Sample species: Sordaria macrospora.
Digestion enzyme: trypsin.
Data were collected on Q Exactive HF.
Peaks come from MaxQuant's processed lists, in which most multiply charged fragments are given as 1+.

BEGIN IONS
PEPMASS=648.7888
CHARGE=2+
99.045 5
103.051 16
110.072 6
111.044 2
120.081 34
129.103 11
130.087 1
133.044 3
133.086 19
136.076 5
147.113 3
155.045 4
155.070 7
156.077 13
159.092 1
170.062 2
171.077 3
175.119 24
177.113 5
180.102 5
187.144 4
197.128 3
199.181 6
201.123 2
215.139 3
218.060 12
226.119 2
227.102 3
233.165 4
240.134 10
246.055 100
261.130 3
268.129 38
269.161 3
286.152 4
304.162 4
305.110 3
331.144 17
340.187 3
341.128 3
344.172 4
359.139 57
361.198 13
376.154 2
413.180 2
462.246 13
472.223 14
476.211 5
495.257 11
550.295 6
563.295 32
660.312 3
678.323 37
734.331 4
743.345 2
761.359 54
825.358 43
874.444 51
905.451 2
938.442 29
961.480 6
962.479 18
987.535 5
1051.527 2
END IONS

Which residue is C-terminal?
R (arginine).

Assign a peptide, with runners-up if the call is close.
(fo)-GC(cam)LLM(ox)DTTWR
How sure: 0.90
Other candidates: none

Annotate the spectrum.
* 133.044 = immonium C(cam)
* 159.092 = immonium W
* 175.119 = y1
* 218.060 = a2
* 246.055 = b2
* 261.130 = internal LM(ox)
* 331.144 = a3
* 341.128 = b3-18
* 344.172 = y2-17
* 359.139 = b3
* 361.198 = y2
* 376.154 = internal LM(ox)D
* 413.180 = y6(2+)
* 462.246 = y3
* 472.223 = b4
* 563.295 = y4
* 660.312 = y5-18
* 678.323 = y5
* 761.359 = y6-64
* 825.358 = y6
* 874.444 = y7-64
* 938.442 = y7
* 1051.527 = y8

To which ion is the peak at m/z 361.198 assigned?
Ion y2 is the peak at m/z 361.198: the last 2 residues (WR), charge 1+.

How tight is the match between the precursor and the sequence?
Calc. m/z 648.7892, error -0.6 ppm.

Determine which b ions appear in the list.
b2, b3 and b4.